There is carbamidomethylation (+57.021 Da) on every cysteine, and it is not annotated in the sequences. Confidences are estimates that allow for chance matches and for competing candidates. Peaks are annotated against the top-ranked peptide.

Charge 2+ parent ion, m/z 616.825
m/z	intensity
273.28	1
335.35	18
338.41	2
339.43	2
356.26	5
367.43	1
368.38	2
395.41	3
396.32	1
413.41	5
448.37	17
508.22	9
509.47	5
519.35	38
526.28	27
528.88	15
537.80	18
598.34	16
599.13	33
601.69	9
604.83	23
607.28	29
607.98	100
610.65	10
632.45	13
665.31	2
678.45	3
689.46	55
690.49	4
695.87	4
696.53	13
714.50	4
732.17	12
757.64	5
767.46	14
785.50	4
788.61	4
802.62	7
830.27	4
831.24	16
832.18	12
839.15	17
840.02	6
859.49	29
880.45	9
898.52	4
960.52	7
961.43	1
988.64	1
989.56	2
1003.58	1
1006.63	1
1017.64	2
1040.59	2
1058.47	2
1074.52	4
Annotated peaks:
- 335.35: y2
- 448.37: y3
- 519.35: y4
- 632.45: y5
- 689.46: y6
- 802.62: y7
- 859.49: y8
- 960.52: y9
- 537.80: y11^2
- 273.28: b4
- 714.50: b9
- 898.52: b11
- 528.88: y11-H2O^2
- 356.26: b5-H2O
- 413.41: b6-H2O
- 526.28: b7-H2O
- 696.53: b9-H2O
- 767.46: b10-H2O
- 1040.59: b12-H2O
- 607.98: p-H2O^2
- 690.49: y6 isotope
- 961.43: y9 isotope
First choice: SAGGTGLGLAICR - very high, 99%
Intensity explained: 61% | Observed mass: 1231.635 Da | Residues whose order the peaks leave open: S1-A2, C12-R13

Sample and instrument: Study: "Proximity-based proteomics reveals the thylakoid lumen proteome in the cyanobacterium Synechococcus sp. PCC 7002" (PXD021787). Species listed for the study: Synechococcus sp. and Picosynechococcus sp. PCC 7002. Proteins were proteolysed with trypsin. MS/MS acquired on Q Exactive HF-X. Expect fragment mass errors of up to 0.5 m/z.